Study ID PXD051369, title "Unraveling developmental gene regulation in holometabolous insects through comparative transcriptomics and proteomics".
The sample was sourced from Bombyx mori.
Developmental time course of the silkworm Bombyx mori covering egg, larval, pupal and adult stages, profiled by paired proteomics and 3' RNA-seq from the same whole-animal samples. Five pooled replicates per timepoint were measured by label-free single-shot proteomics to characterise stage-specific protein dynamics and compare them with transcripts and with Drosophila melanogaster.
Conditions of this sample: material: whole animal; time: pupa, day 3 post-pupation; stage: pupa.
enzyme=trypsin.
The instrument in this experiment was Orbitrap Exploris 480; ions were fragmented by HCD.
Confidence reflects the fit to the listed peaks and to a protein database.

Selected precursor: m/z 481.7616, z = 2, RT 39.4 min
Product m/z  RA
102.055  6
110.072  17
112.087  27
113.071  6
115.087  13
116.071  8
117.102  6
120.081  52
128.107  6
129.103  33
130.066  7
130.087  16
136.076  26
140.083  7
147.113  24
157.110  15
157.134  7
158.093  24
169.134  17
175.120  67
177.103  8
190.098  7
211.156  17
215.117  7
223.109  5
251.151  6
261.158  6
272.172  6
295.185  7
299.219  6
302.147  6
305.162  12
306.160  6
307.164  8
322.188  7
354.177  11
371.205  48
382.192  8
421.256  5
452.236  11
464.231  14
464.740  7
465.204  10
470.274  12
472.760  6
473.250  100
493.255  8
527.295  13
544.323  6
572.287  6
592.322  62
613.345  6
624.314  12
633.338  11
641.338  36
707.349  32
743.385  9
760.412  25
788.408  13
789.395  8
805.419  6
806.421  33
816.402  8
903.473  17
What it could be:
#1 RVDVGNFR (confidence 99%)
Modified residues: none
Calculated mass: 961.5094 Da
Explained intensity: 61%
Bond coverage: 7 of 7
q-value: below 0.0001
Labelled peaks: 175.120 = y1+ +R, 322.188 = y2+ +F, 493.255 = y4+ +GN, 592.322 = y5+ +V, 707.349 = y6+ +D, 354.177 = y6++, 806.421 = y7+ +V, 371.205 = b3+ +RVD, 470.274 = b4+ +V, 527.295 = b5+ +G, 641.338 = b6+ +N, 788.408 = b7+ +F, 157.110 = y1-H2O+, 158.093 = y1-NH3+, 305.162 = y2-NH3+, 789.395 = y7-NH3+, 624.314 = b6-NH3+, 613.345 = a6+, 760.412 = a7+, 472.760 = parent-H2O++, 473.250 = parent-NH3++, 112.087 = imm(R-NH3), 120.081 = imm(F)